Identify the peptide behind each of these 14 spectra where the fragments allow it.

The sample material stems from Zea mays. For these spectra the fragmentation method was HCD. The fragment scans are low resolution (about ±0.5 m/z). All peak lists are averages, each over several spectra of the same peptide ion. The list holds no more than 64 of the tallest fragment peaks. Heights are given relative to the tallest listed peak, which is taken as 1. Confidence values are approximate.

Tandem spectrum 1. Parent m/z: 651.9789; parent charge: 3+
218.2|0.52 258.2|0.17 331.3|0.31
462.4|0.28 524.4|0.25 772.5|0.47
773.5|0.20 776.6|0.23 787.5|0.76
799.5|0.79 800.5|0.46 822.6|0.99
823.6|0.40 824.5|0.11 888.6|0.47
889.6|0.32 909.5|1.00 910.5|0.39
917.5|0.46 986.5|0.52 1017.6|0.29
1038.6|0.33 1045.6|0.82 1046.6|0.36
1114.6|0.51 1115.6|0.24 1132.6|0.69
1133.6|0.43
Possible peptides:
1) C[+57.0215]IIRDEEESFENTLAK	fairly high, 90%
Calculated mass: 1952.9150 Da
Assignments: y_8+ (909.5) | y_7+ (822.6) | b_8+ (1045.6) | b_6+ (787.5) | b_9+ (1132.6) | y_2+ (218.2) | b_9-H2O+ (1114.6) | b_9+ iso1 (1133.6) | y_7+ iso1 (823.6) | y_8+ iso1 (910.5) | b_8+ iso1 (1046.6) | y_9+ (1038.6) | y_3+ (331.3) | b_9-H2O+ iso1 (1115.6)

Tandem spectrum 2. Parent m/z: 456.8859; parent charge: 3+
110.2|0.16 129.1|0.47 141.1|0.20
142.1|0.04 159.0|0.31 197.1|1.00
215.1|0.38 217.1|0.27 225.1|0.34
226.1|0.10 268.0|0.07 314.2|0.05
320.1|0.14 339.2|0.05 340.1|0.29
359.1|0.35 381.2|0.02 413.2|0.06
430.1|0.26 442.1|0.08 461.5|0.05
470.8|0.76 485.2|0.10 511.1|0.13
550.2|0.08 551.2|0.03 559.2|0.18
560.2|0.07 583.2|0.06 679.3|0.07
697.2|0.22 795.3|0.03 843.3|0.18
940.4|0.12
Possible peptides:
1) ELDAPFHEAPDK	fairly high, 90%
Calculated mass: 1367.6357 Da | Protein's organism: Zea mays
Assignments: y_8++ (470.8) | y_1-H2O+ (129.1) | a_2+ (215.1) | y_3+ (359.1) | b_2-H2O+ (225.1) | y_4+ (430.1) | y_5+ (559.2) | y_7+ (843.3) | y_8+ (940.4) | y_6-NH3+ (679.3) | y_5+ iso1 (560.2) | y_8+++ (314.2)

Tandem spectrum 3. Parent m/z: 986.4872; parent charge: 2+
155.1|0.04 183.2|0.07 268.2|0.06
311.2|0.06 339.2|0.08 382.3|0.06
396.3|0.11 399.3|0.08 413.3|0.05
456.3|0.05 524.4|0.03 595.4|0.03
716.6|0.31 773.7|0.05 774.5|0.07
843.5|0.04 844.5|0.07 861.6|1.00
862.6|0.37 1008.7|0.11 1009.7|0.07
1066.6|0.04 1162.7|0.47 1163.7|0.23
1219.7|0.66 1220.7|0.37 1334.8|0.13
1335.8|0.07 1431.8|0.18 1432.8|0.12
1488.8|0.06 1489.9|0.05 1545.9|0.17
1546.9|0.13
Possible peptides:
1) AQGGLGGPN[+0.9840]GPGFPLGFGQSR	fairly high, 85%
2) AQGGLGGPNGPGFPLGFGQ[+0.9840]SR	very low, 5%
Calculated mass: 1970.9599 Da
Assignments (top candidate): y_8+ (861.6) | y_12+ (1219.7) | y_11+ (1162.7) | y_12+ iso1 (1220.7) | y_8+ iso1 (862.6) | y_14++ (716.6) | y_11+ iso1 (1163.7) | y_14+ (1431.8) | y_16+ (1545.9) | y_13+ (1334.8) | y_16+ iso1 (1546.9) | y_14+ iso1 (1432.8) | y_9+ (1008.7) | a_5+ (399.3) | y_13+ iso1 (1335.8) | y_9+ iso1 (1009.7) | y_8-NH3+ (844.5) | b_2-NH3+ (183.2) | y_15+ (1488.8) | y_16++ (773.7) | y_15+ iso1 (1489.9) | a_6+ (456.3) | y_8-H2O+ (843.5) | b_7-NH3+ (524.4)

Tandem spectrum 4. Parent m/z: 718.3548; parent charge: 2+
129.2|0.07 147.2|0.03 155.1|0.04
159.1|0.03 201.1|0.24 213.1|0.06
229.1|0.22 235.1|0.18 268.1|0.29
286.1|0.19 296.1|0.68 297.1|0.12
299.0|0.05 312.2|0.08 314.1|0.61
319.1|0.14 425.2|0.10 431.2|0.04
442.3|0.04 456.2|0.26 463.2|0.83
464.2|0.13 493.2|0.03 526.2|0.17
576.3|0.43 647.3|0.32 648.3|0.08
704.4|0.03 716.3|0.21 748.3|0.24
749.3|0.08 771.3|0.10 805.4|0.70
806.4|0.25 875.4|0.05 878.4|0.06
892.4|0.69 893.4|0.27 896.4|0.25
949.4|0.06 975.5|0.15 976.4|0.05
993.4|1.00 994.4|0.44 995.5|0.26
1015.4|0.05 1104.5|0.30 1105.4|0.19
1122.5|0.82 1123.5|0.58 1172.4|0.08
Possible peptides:
1) [+42.0106]-ATVETSGTAIGSSGR	fairly high, 95%
Calculated mass: 1434.6951 Da
Assignments: y_11+ (993.4) | y_5+ (463.2) | y_12+ (1122.5) | y_9+ (805.4) | y_10+ (892.4) | b_3-H2O+ (296.1) | b_3+ (314.1) | y_12+ iso1 (1123.5) | y_11+ iso1 (994.4) | y_6+ (576.3) | y_7+ (647.3) | y_12-H2O+ (1104.5) | y_10+ iso1 (893.4) | y_9+ iso1 (806.4) | y_8+ (748.3) | a_3+ (286.1) | b_5-H2O+ (526.2) | y_11-H2O+ (975.5) | y_3+ (319.1) | y_5+ iso1 (464.2) | b_8-H2O+ (771.3) | b_4-H2O+ (425.2) | y_7+ iso1 (648.3) | y_8+ iso1 (749.3) | y_10-NH3+ (875.4)

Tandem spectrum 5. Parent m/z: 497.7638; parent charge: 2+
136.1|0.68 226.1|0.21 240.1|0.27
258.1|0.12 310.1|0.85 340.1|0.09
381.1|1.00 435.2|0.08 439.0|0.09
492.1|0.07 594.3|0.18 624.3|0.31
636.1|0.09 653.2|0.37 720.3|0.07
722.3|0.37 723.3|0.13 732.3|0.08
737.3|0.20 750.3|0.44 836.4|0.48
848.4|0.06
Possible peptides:
1) ASNELVAYK	high, 99%
Calculated mass: 993.5131 Da | Protein's organism: Zea mays
Assignments: y_3+ (381.1) | y_2+ (310.1) | Imm-Y (136.1) | y_7+ (836.4) | y_6+ (722.3) | y_6+ iso1 (723.3) | b_8+ (848.4)

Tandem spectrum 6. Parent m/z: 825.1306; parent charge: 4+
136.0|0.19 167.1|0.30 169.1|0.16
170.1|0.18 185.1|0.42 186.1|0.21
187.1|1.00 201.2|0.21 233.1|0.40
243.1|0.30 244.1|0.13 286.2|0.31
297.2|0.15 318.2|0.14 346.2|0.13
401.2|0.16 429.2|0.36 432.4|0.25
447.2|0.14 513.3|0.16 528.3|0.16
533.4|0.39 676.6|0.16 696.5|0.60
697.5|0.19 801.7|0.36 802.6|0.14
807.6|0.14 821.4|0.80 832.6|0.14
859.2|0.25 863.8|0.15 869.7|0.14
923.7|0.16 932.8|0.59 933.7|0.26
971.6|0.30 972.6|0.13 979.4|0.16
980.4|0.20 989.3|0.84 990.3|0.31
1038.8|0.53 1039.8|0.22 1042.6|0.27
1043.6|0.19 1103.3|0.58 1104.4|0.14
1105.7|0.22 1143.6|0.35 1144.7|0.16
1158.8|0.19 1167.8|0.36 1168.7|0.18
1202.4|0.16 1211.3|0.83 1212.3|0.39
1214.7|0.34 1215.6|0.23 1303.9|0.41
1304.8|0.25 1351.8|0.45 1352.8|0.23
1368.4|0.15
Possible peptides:
1) EM[+15.9949]GEVEGQSEEVIFDHLHATAFQ[+0.9840]YTSLGR	medium, 75%
2) EM[+15.9949]GEVEGQ[+0.9840]SEEVIFDHLHATAFQYTSLGR	very low, 25%
Assignments (top candidate): y_17++ or y_26+++ (989.3) | y_21++ (1211.3) | y_6+ (696.5) | y_16++ (932.8) | y_19++ (1103.3) | y_18++ (1038.8) | y_23++ (1303.9) | y_5+ (533.4) | y_20++ (1167.8) | y_14++ (801.7) | b_8-NH3+ or y_15++ (859.2) | y_4+ (432.4) | y_6+ iso1 (697.5) | Imm-Y (136.0)

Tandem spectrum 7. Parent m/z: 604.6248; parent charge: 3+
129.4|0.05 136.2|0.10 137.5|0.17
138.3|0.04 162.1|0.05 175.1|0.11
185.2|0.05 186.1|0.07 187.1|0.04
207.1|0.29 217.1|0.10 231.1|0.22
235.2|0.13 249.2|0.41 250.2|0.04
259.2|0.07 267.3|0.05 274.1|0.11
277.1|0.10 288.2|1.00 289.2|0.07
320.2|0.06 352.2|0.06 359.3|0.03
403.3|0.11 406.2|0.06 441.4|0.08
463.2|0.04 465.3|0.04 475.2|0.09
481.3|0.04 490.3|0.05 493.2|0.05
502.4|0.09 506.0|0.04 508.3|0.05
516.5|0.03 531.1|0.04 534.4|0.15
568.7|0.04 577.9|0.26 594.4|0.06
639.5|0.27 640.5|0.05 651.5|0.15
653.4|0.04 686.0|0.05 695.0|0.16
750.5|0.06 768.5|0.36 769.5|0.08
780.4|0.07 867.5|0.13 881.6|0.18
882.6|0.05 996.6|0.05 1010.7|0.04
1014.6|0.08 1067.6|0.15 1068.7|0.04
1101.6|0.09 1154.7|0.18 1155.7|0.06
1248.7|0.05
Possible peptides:
1) EFFSFSGEIEHVDIR	high, 99%
Calculated mass: 1810.8526 Da
Assignments: y_2+ (288.2) | a_2+ (249.2) | y_6+ or y_13++ (768.5) | y_5+ (639.5) | y_10++ (577.9) | y_10+ (1154.7) | y_7+ (881.6) | y_12++ (695.0) | y_11++ (651.5) | y_9+ (1067.6) | y_9++ (534.4) | y_1+ (175.1) | y_3+ (403.3) | b_2+ (277.1) | y_4+ (502.4) | y_7++ (441.4) | b_2-H2O+ (259.2) | y_6-H2O+ (750.5) | b_3-H2O+ (406.2) | y_5++ (320.2) | y_5+ iso1 (640.5) | y_7+ iso1 (882.6) | y_12-H2O++ (686.0) | b_4-H2O+ (493.2) | y_9+ iso1 (1068.7) | y_8+ (1010.7) | y_8++ (506.0)

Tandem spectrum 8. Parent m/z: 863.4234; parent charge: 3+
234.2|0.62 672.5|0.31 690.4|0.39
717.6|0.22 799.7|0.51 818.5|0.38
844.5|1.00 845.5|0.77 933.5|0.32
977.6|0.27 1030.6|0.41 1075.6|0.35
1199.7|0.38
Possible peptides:
1) AAC[+57.0215]NC[+57.0215]LKN[+0.9840]AAAGVSGLNAGNAASIPSK	very low, 30%
2) AAC[+57.0215]NC[+57.0215]LKNAAAGVSGLNAGN[+0.9840]AASIPSK	very low, 20%
3) AAC[+57.0215]NC[+57.0215]LKNAAAGVSGLN[+0.9840]AGNAASIPSK	very low, 20%
4) AAC[+57.0215]N[+0.9840]C[+57.0215]LKNAAAGVSGLNAGNAASIPSK	very low, 15%
Protein's organism: Zea mays
Assignments (top candidate): y_9+ (844.5) | y_2+ (234.2) | b_6+ (690.4) | y_13+ (1199.7) | b_7+ (818.5) | b_10+ (1075.6) | b_8+ (933.5)

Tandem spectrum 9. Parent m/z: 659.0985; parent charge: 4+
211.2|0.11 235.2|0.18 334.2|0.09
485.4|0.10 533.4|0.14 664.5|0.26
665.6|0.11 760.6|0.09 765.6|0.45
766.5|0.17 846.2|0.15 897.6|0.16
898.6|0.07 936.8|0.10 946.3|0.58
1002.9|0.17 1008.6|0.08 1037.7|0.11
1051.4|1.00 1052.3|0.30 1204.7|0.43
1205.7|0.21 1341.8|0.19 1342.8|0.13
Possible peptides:
1) AFGEQPITTPHIHPATAVTFAVAEK	fairly high, 90%
Calculated mass: 2632.3649 Da
Assignments: y_20++ (1051.4) | y_18++ (946.3) | y_7+ (765.6) | y_12+ (1204.7) | y_6+ (664.5) | y_12+ iso1 (1205.7) | y_13+ (1341.8) | y_19++ (1002.9) | y_7+ iso1 (766.5) | b_5+ (533.4) | y_13+ iso1 (1342.8) | y_6+ iso1 (665.6)

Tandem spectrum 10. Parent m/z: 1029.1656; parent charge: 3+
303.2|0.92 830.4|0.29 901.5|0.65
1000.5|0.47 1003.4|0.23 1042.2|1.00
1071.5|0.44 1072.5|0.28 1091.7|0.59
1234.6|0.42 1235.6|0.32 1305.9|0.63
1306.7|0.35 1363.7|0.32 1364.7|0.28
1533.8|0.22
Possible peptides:
1) AAWM[+15.9949]AEDLVSDFEAGLEYAVAEAVLDKR	medium, 75%
2) AAW[+15.9949]MAEDLVSDFEAGLEYAVAEAVLDKR	very low, 10%
Assignments (top candidate): y_19++ (1042.2) | y_2+ (303.2) | y_8+ (901.5) | y_24++ (1305.9) | y_20++ (1091.7) | y_9+ (1000.5) | y_10+ (1071.5) | y_11+ (1234.6) | y_12+ (1363.7) | y_11+ iso1 (1235.6) | y_7+ (830.4) | y_12+ iso1 (1364.7) | y_10+ iso1 (1072.5) | b_9+ (1003.4) | y_14+ (1533.8)

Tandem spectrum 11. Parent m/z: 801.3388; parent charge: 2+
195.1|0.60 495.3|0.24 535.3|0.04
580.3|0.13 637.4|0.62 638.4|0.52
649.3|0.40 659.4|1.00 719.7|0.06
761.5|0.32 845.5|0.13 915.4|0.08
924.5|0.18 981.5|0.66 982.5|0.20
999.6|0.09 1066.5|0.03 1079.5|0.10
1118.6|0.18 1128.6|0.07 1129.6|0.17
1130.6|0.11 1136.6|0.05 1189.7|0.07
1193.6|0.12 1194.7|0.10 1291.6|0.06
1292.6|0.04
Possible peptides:
1) DAQAHGS[+79.9663]PVPESNGR	fairly high, 85%
Calculated mass: 1600.6631 Da
Assignments: y_6+ (659.4) | y_10-H3PO4+ (981.5) | b_7-H3PO4+ (649.3) | a_5+ (495.3) | y_10-H3PO4+ iso1 (982.5) | y_9-H3PO4+ (924.5) | y_11-H3PO4+ (1118.6) | b_9-H3PO4+ (845.5) | b_6+ (580.3) | y_10+ (1079.5) | a_9+ (915.4) | y_12-H3PO4+ (1189.7)

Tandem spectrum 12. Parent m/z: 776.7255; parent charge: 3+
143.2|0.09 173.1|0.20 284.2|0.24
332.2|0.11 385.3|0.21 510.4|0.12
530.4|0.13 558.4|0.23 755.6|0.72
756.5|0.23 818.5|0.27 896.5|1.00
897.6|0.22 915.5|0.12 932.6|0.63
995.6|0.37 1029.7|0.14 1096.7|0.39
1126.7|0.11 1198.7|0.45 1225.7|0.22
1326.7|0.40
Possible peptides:
1) ASYVHLFNPTN[+0.9840]GATVAAEVTHK	fairly high, 90%
Calculated mass: 2327.1546 Da
Assignments: y_7+ (755.6) | b_8+ (932.6) | y_12+ (1198.7) | b_7+ (818.5) | y_2+ (284.2) | y_7+ iso1 (756.5) | b_5+ (558.4) | y_3+ (385.3) | b_9+ (1029.7) | a_5+ (530.4) | b_8-NH3+ (915.5)

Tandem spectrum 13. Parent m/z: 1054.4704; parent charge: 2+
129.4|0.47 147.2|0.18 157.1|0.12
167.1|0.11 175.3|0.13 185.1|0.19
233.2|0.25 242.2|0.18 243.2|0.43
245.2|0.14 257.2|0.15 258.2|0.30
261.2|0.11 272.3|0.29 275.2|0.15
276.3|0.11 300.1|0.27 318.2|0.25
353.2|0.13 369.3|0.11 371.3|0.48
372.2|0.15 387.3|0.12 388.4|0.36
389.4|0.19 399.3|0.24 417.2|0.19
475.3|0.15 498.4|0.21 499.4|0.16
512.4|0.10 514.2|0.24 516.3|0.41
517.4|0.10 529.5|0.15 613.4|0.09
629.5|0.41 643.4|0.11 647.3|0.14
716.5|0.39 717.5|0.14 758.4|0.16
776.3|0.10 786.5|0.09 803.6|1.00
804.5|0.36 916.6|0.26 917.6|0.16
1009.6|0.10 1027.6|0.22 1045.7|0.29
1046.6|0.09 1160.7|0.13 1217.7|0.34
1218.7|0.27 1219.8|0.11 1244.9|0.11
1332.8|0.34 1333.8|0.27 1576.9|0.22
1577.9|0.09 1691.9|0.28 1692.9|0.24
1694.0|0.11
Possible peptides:
1) EMGVDDEDGDEISSLQLQK	high, 99%
Calculated mass: 2106.9263 Da
Assignments: y_7+ (803.6) | y_3-NH3+ (371.3) | b_2-H2O+ (243.2) | y_4+ (516.3) | y_5+ (629.5) | y_6+ (716.5) | y_3+ (388.4) | y_7+ iso1 (804.5) | y_12+ (1332.8) | y_11+ (1217.7) | y_2-NH3+ (258.2) | y_15+ (1691.9) | y_12+ iso1 (1333.8) | b_3-H2O+ (300.1) | y_11+ iso1 (1218.7) | y_8+ (916.6) | b_3+ (318.2) | a_2+ (233.2) | y_15+ iso1 (1692.9) | b_4-H2O+ (399.3) | b_5-H2O+ (514.2) | y_14+ (1576.9) | y_9-H2O+ (1027.6) | y_4-H2O+ (498.4) | b_4+ (417.2) | y_1+ (147.2) | b_7-H2O+ (758.4) | y_8+ iso1 (917.6) | y_2+ (275.2) | y_3-NH3+ iso1 (372.2) | y_2-H2O+ (257.2) | b_6+ (647.3) | y_6+ iso1 (717.5) | y_10+ (1160.7) | b_2+ (261.2) | b_7+ (776.3) | y_4+ iso1 (517.4) | y_14+ iso1 (1577.9) | y_7-NH3+ (786.5)

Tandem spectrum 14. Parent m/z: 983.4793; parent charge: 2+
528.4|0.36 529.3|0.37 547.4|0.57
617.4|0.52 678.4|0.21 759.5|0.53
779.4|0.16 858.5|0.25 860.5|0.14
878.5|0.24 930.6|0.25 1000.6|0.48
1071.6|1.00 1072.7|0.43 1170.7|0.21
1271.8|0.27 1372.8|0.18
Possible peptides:
1) DGSGNYTTVAAAVAAAPTNSK	fairly high, 90%
Calculated mass: 1964.9439 Da
Assignments: y_12+ (1071.6) | y_8+ (759.5) | y_6+ (617.4) | y_11+ (1000.6) | y_12+ iso1 (1072.7) | y_5-NH3+ (529.3) | y_5-H2O+ (528.4) | y_14+ (1271.8) | y_9+ (858.5) | b_9-NH3+ (878.5) | b_7-NH3+ (678.4) | y_13+ (1170.7) | y_15+ (1372.8) | b_8-NH3+ (779.4)